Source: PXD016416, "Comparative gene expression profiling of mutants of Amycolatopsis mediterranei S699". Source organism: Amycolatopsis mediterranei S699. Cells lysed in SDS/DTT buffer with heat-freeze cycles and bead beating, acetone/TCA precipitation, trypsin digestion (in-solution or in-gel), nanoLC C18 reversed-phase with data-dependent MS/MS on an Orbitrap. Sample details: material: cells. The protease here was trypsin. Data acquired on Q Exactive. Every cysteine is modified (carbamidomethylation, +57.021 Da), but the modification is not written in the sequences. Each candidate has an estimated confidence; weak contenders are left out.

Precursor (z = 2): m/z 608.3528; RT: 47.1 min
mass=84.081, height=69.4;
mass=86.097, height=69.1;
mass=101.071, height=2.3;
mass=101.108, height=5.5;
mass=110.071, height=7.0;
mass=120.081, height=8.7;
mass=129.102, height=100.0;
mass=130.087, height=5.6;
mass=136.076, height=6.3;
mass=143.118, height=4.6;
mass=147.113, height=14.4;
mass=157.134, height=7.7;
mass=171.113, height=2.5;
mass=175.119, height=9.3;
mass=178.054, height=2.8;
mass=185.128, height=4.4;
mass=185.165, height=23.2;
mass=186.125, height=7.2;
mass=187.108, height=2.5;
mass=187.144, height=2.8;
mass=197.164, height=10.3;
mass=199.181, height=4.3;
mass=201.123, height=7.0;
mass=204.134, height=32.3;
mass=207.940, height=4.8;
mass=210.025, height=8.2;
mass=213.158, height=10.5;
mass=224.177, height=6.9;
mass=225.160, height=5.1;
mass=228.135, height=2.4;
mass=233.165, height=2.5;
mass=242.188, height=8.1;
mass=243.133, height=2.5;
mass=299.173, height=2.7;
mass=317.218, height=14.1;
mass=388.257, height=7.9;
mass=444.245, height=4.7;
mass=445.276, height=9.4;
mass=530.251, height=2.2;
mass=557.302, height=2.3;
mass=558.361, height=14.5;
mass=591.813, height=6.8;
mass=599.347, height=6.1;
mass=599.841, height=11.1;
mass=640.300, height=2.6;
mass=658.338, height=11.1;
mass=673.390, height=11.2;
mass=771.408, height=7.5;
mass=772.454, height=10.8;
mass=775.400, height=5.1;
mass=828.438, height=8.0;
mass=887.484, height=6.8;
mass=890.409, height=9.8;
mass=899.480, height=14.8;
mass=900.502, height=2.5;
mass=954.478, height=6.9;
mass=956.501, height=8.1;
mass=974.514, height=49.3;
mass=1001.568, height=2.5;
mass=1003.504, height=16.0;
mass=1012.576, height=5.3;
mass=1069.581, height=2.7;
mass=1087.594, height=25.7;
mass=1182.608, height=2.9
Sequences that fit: {"KLSDVDLGALGK": "99%"}
Calculated monoisotopic mass: 1214.6871 Da; Error: +3.3 ppm; Bond coverage: 11 of 11; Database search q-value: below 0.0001; Taxon: Amycolatopsis mediterranei; Observed mass: 1214.691 Da; Order taken from the database: none
What each peak is:
84.08 imm K-NH3
86.10 imm L/I
101.11 a1
129.10 y1-H2O
130.09 y1-NH3
143.12 internal LG-CO
147.11 y1
157.13 internal AL-CO
171.11 internal LG
185.13 internal AL
186.13 y2-H2O
187.11 y2-NH3
201.12 internal LS
204.13 y2
224.18 b2-H2O
225.16 b2-NH3
242.19 b2
299.17 internal GALG
317.22 y3
388.26 y4
444.25 b4
445.28 y5
558.36 y6
599.35 parent-H2O++
599.84 parent-NH3++
658.34 b6
673.39 y7
772.45 y8
828.44 b8
887.48 y9
899.48 b9
956.50 y10-H2O
974.51 y10
1012.58 b10
1069.58 b11
1087.59 y11